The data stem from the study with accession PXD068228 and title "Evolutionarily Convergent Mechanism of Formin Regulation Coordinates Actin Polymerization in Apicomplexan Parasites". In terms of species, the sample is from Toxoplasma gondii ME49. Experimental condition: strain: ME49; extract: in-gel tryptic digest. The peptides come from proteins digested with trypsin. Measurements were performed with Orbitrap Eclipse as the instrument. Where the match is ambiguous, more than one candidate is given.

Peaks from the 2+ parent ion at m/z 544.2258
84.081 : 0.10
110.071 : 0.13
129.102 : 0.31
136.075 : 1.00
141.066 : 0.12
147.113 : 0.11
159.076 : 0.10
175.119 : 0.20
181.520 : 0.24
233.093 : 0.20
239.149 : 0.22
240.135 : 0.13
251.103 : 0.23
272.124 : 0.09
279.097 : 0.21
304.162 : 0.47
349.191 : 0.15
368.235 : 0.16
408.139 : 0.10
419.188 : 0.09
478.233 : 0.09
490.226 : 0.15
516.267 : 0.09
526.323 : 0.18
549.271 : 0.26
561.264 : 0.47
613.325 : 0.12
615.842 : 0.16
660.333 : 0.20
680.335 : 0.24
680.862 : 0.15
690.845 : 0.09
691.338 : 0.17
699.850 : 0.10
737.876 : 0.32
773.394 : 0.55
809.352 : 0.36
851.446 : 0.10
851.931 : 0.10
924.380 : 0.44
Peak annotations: 147.113 [y1], 349.191 [y3], 478.233 [y4], 549.271 [y5], 809.352 [y7], 924.380 [y8], 279.097 [b2], 408.139 [b3], 129.102 [y1-H2O], 251.103 [a2], 272.124 [internal AEA], 84.081 [imm(K-NH3)], 136.075 [imm(Y)]
Best hit: YDEMAEAMK
Confidence: secure, 99%
Close rivals: none
PTMs: none; Share of listed intensity explained: 40%; Residues whose order the peaks leave open: A7-M8